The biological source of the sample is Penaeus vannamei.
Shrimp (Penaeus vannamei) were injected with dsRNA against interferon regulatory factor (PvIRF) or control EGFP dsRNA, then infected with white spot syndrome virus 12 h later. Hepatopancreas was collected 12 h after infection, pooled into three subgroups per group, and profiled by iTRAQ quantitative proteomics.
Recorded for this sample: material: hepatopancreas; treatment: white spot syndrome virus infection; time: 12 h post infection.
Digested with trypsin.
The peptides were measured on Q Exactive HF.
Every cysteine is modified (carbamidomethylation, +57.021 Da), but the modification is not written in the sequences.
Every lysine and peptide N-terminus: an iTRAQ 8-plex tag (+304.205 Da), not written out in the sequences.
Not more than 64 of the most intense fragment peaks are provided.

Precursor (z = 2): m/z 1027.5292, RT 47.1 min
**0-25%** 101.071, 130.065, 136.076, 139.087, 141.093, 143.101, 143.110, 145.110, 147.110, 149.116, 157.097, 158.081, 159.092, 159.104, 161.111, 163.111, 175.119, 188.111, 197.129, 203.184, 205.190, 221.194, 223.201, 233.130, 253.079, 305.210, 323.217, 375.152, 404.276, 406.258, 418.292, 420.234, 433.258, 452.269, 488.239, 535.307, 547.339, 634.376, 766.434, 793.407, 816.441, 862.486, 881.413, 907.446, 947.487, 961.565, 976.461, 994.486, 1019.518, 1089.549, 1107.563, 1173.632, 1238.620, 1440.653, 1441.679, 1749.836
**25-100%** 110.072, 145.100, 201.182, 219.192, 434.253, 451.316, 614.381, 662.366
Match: EIDMNSLMSDYK
How sure: 0.99
Calculated mass: 2053.0321 Da
Explained intensity: 32%
Bond coverage: 10 of 11
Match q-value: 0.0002
Protein's organism: Penaeus vannamei
Observed mass: 2053.044 Da
Peak assignments: 136.076 [immonium Y], 406.258 [a1+], 434.253 [b1+], 451.316 [y1+], 547.339 [b2+], 614.381 [y2+], 634.376 [a3+], 662.366 [b3+], 793.407 [b4+], 816.441 [y4+], 907.446 [b5+], 947.487 [y5+], 976.461 [b6-H2O+], 994.486 [b6+], 1089.549 [b7-H2O+], 1107.563 [b7+], 1238.620 [b8+], 1440.653 [b10+]